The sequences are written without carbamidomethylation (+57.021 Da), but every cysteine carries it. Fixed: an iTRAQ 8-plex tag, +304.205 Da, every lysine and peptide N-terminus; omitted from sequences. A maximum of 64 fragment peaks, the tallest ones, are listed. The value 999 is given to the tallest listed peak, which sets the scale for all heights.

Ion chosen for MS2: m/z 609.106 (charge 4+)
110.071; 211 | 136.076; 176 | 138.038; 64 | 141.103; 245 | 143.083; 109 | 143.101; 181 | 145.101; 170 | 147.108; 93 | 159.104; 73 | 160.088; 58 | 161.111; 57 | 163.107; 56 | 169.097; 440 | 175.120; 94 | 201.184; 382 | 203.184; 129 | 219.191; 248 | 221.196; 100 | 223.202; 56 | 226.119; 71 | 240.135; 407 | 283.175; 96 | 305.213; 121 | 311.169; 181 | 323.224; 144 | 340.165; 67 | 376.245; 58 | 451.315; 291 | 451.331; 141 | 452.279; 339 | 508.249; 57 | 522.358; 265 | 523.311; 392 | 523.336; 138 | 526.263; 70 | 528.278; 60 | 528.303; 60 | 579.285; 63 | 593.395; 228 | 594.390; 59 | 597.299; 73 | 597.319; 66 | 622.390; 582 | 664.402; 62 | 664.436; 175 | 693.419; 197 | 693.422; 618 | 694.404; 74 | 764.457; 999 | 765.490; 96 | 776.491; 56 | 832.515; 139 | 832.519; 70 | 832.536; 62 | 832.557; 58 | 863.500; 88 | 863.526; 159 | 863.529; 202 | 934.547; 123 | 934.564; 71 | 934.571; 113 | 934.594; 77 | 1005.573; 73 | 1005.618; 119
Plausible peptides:
1. FAVAAVAAPAAATGGAPAAAAK | high
PTMs: only the fixed ones | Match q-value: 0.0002 | Source protein: 60S acidic ribosomal protein P0 (Ahy_B06g085769, A0A444YVI6) | Organism: Arachis hypogaea
Ions assigned: 141.103 = internal AP-CO; 169.097 = internal AP; 226.119 = internal GAP; 240.135 = internal AAP; 305.213 = whole tag; 311.169 = internal AAPA; 451.315 = y(1); 452.279 = b(1); 522.358 = y(2); 523.311 = b(2); 593.395 = y(3); 594.390 = a(3); 622.390 = b(3); 664.436 = y(4); 693.422 = b(4); 764.457 = b(5); 832.519 = y(6); 863.529 = b(6); 934.564 = b(7); 1005.618 = b(8)

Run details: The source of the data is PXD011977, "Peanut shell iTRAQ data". Source species: Arachis hypogaea. Conditions of this sample: run type: fraction series; material: shell; extract: high-pH reversed-phase peptide fraction; itraq channels: mixed treatment conditions. The protease used was trypsin. What were the spectra measured on? TripleTOF 5600.